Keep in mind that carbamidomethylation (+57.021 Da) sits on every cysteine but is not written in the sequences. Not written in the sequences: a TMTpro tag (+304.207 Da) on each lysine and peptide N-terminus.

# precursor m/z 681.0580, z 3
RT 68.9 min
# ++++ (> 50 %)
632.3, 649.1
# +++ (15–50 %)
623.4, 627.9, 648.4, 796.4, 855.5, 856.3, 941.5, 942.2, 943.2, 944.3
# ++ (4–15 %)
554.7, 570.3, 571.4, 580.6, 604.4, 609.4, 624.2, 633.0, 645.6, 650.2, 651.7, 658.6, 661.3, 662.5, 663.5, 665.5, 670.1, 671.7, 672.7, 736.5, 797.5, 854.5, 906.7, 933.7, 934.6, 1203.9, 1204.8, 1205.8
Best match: ELKEHPEAPVQR 90%
Modifications: only the fixed ones; Precursor mass error: -4.5 ppm; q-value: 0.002; Source protein: Transmembrane protein 237 (TMEM237, Q96Q45); Neutral mass: 2040.152 Da; Residues whose order the peaks leave open: E1-E4, A8-R12
Assignments: 554.7 = b4^2+ | 570.3 = y5 | 623.4 = b5^2+ or b11^3+ | 671.7 = b6^2+ | 736.5 = b7^2+ | 796.4 = y7 | 797.5 = y7 isotope

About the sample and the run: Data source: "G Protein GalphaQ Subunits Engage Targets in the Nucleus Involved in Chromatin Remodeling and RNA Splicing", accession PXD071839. The sample under study is from Homo sapiens. Sample details: strain: HEK293A; material: cells; extract: streptavidin pulldown of biotinylated proteins; multiplexed conditions: Galphaq(Q209L)-TurboID, Galphaq(wild type)-TurboID, TurboID-CaaX control. Proteins were subjected to digestion with trypsin. Instrument and fragmentation method: Orbitrap Fusion, CID. Fragment tolerance: 0.5 m/z.